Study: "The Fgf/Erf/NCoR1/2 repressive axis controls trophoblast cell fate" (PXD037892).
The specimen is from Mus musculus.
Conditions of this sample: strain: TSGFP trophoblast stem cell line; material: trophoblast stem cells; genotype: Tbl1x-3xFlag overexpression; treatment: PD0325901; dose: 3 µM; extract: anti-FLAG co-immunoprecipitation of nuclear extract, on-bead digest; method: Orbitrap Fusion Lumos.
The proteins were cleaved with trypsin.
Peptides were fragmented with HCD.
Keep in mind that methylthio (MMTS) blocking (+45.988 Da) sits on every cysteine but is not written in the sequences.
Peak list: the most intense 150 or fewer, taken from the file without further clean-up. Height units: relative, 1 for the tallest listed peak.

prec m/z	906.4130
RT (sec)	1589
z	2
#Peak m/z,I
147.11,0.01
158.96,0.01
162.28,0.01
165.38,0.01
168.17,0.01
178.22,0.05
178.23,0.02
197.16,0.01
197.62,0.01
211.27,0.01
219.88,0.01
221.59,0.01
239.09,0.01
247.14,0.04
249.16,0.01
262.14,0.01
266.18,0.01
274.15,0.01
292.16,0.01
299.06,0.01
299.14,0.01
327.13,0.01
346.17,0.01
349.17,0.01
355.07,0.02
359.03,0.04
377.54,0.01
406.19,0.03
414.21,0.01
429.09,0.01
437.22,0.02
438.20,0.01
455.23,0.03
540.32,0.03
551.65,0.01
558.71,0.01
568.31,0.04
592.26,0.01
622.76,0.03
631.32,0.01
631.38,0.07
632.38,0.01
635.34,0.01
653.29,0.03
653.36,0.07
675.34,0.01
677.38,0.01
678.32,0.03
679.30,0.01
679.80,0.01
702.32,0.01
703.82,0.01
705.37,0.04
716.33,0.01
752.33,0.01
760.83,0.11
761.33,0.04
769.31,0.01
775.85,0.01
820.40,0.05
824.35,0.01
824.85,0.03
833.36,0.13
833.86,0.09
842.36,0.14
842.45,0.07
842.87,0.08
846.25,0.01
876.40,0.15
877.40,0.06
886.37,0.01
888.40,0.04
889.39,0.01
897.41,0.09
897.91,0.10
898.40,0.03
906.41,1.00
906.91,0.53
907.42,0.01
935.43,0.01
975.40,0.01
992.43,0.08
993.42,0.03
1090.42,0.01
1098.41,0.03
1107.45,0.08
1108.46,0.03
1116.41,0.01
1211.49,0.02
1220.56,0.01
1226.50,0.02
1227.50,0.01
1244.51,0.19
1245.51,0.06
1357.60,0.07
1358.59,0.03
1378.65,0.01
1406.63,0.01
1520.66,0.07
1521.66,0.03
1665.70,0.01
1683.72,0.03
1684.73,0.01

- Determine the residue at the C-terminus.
  Lysine, i.e. K.

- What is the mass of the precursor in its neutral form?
  Using (m/z − 1.00728) × 2, the mass is 1810.811 Da.

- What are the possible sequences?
  KYYLHDDREGEGSDK
ID confidence: high

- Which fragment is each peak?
  precursor++ 906.41, precursor++ M+1 906.91, y11 1244.51, y14++ 842.36, b14++ 833.36, y13++ 760.83, precursor-H2O++ M+1 897.91, precursor-H2O++ 897.41, b14++ M+1 833.86, y10 1107.45, y9 992.43, y14++ M+1 842.87, y12 1357.60, y13 1520.66, y11 M+1 1245.51, b6 820.40, y13++ M+1 761.33, b4 568.31, b5 705.37, b14-NH3++ 824.85, b3 455.23, y11++ 622.76, a4 540.32, y10 M+1 1108.46, y4 406.19, y13 M+1 1521.66, y9 M+1 993.42, y12 M+1 1358.59, y14 1683.72, precursor-H2O++ M+2 898.40, y11-H2O 1226.50, b3-H2O 437.22, y12++ 679.30, y6 592.26, y9-NH3 975.40, b11 1406.63, b7 935.43, a5 677.38, b2 292.16, y1 147.11, int. YY 327.13, y11-H2O M+1 1227.50, b14-H2O++ 824.35, b9 1220.56, y10-NH3 1090.42, b2-H2O 274.15, int. YY-CO 299.14, b13++ 775.85, b14 1665.70, y14 M+1 1684.73, y2 262.14, precursor++ M+2 907.42, y12++ M+1 679.80, b11++ 703.82, int. YLH 414.21, b3-NH3 438.20, y3 349.17

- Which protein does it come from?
  Thyroid hormone receptor-associated protein 3 (Thrap3, Q569Z6), residues 875 to 889.

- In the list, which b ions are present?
  b2, b3, b4, b5, b6, b7, b9, b11, b13 and b14.